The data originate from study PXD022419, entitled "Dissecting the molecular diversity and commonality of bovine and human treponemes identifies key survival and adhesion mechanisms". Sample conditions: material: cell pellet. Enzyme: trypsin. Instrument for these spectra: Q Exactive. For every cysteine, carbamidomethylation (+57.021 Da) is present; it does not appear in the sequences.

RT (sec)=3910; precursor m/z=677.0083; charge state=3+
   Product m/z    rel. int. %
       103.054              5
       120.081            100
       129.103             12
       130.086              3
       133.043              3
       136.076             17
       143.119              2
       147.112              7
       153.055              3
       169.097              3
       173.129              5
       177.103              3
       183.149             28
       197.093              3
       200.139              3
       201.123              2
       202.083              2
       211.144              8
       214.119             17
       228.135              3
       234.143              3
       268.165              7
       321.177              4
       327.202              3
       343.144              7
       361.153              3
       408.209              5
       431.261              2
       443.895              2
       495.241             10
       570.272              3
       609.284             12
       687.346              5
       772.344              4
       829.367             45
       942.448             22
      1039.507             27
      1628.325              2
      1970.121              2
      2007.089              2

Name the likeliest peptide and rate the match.
VNICTVVGFPLGYNSSSSK (confidence 0.99)

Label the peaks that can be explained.
120.081 [imm(F)], 829.367 [y_8], 183.149 [internal PL-CO], 1039.507 [y_10], 942.448 [y_9], 214.119 [b_2], 136.076 [imm(Y)], 609.284 [y_6], 129.103 [y_1-H2O], 495.241 [y_5], 211.144 [internal PL], 147.112 [y_1], 268.165 [internal PLG], 343.144 [internal CTV-H2O], 173.129 [internal TV-CO], 687.346 [b_6], 408.209 [y_4], 772.344 [y_7], 321.177 [y_3], 130.086 [y_1-NH3], 234.143 [y_2], 570.272 [b_5-H2O], 228.135 [internal NI], 133.043 [imm(C(cam))], 197.093 [b_2-NH3], 361.153 [internal CTV], 200.139 [internal NI-CO], 327.202 [b_3], 202.083 [internal NS], 201.123 [internal TV]

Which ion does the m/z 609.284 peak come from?
What appears at m/z 609.284 is y_6, namely the last 6 residues (NSSSSK), charge 1+.

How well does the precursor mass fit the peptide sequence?
Calculated m/z 677.0068 implies an error of +2.2 ppm.

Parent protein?
Deoxyribose-phosphate aldolase (deoC, A0AAE6IUU8, Treponema phagedenis), residues 57 to 75.

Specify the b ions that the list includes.
b2, b3 and b6.